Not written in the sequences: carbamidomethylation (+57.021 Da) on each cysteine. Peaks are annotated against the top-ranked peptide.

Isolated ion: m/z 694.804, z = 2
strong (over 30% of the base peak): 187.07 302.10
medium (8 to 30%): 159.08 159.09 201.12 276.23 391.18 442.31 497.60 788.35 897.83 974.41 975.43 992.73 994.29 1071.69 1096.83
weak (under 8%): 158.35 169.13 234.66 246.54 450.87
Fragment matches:
391.18 → y3
788.35 → y6
187.07 → b2
302.10 → b3
159.08 → a2
159.09 → imm W
Best candidate: DADLWSYFDEK (99%)
Monoisotopic mass: 1387.5932 Da | Intensity explained: 59% | From protein: DH domain-containing protein (rhgf-3, A0A0K3AQN0) | Residues: 1327-1337 | Protein's organism: Caenorhabditis elegans

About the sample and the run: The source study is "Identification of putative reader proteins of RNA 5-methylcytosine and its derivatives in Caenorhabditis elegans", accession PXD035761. Sampled organism(s): Caenorhabditis elegans. Conditions of this sample: material: whole worm lysate, RNA bait pulldown; time: gravid adult; medium: NGM plates with E. coli HB101. Protein digestion was performed with trypsin. Instrument: Q Exactive. Fragment m/z values are singly charged equivalents where a charge could be assigned, and as recorded otherwise.